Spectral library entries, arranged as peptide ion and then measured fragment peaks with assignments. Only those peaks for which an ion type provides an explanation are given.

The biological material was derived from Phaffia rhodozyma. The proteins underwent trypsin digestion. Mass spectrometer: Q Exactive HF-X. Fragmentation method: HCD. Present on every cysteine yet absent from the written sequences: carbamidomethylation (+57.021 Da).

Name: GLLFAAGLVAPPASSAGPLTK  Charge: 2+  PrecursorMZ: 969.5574
```
120.081 ... 5 (imm(F))
129.102 ... 4 (y_1-H2O)
171.113 ... 4 (b_2)
242.149 ... 5 (int AGL)
284.196 ... 16 (b_3)
313.187 ... 5 (int AAGL)
458.295 ... 7 (y_4)
474.306 ... 6 (a_5)
502.301 ... 7 (b_5)
515.319 ... 13 (y_5)
545.344 ... 7 (a_6)
573.338 ... 7 (b_6)
586.352 ... 8 (y_6)
602.368 ... 4 (a_7)
612.351 ... 5 (b_7-H2O)
630.360 ... 14 (b_7)
673.391 ... 5 (y_7)
725.431 ... 5 (b_8-H2O)
743.444 ... 9 (b_8)
760.416 ... 6 (y_8)
842.512 ... 4 (b_9)
928.508 ... 6 (y_10)
1007.547 ... 8 (y_11-H2O)
1025.561 ... 100 (y_11)
1096.599 ... 47 (y_12)
1195.671 ... 20 (y_13)
1308.740 ... 5 (y_14)
1365.770 ... 12 (y_15)
1436.807 ... 5 (y_16)
1437.806 ... 6 (y_16+i)
```
Assignment confidence: 98%

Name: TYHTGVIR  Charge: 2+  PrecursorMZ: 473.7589
```
110.072 ... 65 (imm(H))
112.087 ... 5 (imm(R-NH3))
136.076 ... 10 (imm(Y))
158.092 ... 6 (y_1-NH3)
175.119 ... 44 (y_1)
237.123 ... 75 (a_2)
239.114 ... 12 (int HT)
265.117 ... 5 (b_2)
271.176 ... 8 (y_2-NH3)
273.175 ... 15 (y_5^2)
288.202 ... 4 (y_2)
301.129 ... 8 (int YH)
332.698 ... 96 (y_6-H2O^2)
341.703 ... 84 (y_6^2)
384.166 ... 9 (b_3-H2O)
402.177 ... 24 (b_3)
414.233 ... 43 (y_7-H2O^2)
423.234 ... 10 (y_7^2)
444.292 ... 44 (y_4)
464.754 ... 13 (parent-H2O^2)
527.326 ... 6 (y_5-H2O)
545.340 ... 100 (y_5)
664.388 ... 10 (y_6-H2O)
665.376 ... 5 (y_6-NH3)
682.399 ... 68 (y_6)
```
Assignment confidence: 99%

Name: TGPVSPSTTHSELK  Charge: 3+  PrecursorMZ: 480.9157
```
110.072 ... 26 (imm(H))
129.102 ... 100 (y_1-H2O)
130.086 ... 39 (y_1-NH3)
131.081 ... 20 (a_2)
147.113 ... 92 (y_1)
159.076 ... 18 (b_2)
256.129 ... 10 (b_3)
260.197 ... 24 (y_2)
284.160 ... 15 (int PVS)
381.213 ... 11 (int PVSP)
428.226 ... 41 (y_12^3)
476.276 ... 13 (y_4)
491.254 ... 10 (y_9-H2O^2)
500.259 ... 61 (y_9^2)
543.775 ... 62 (y_10^2)
593.307 ... 15 (y_11^2)
815.425 ... 18 (y_7)
902.450 ... 18 (y_8)
999.515 ... 22 (y_9)
1086.539 ... 12 (y_10)
```
Assignment confidence: 99%

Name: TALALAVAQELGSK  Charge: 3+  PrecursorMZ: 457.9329
```
129.102 ... 21 (y_1-H2O)
130.086 ... 12 (y_1-NH3)
145.097 ... 45 (a_2)
147.113 ... 25 (y_1)
173.092 ... 41 (b_2)
234.144 ... 11 (y_2)
242.150 ... 16 (int AVA)
256.165 ... 29 (int ALA)
286.176 ... 28 (b_3)
291.166 ... 54 (y_3)
298.212 ... 11 (int LAL)
322.173 ... 17 (y_6-H2O^2)
329.145 ... 15 (int AQE)
339.202 ... 36 (b_4-H2O)
355.233 ... 16 (int ALAV)
357.213 ... 37 (b_4)
369.250 ... 13 (int ALAL)
404.250 ... 48 (y_4)
452.287 ... 22 (b_5-H2O)
470.296 ... 18 (b_5)
513.339 ... 11 (a_6)
515.280 ... 13 (y_5-H2O)
523.323 ... 34 (b_6-H2O)
533.292 ... 51 (y_5)
541.335 ... 39 (b_6)
643.339 ... 12 (y_6-H2O)
644.323 ... 45 (y_6-NH3)
661.350 ... 48 (y_6)
715.365 ... 16 (y_7-NH3)
732.388 ... 100 (y_7)
831.456 ... 18 (y_8)
```
Assignment confidence: 99%

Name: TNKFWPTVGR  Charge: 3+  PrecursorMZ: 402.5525
```
120.081 ... 38 (imm(F))
158.092 ... 10 (y_1-NH3)
159.092 ... 68 (imm(W))
175.119 ... 56 (y_1)
215.114 ... 22 (y_2-NH3)
216.097 ... 17 (b_2)
232.140 ... 34 (y_2)
243.145 ... 13 (int NK)
265.158 ... 38 (y_5^2)
331.208 ... 51 (y_3)
334.154 ... 11 (int FW)
390.213 ... 10 (int NKF)
414.245 ... 8 (y_4-H2O)
432.256 ... 76 (y_4)
473.250 ... 10 (b_4-H2O)
491.262 ... 25 (b_4)
511.299 ... 63 (y_5-H2O)
529.309 ... 100 (y_5)
677.337 ... 9 (b_5)
697.377 ... 12 (y_6-H2O)
715.385 ... 15 (y_6)
862.453 ... 11 (y_7)
```
Assignment confidence: 99%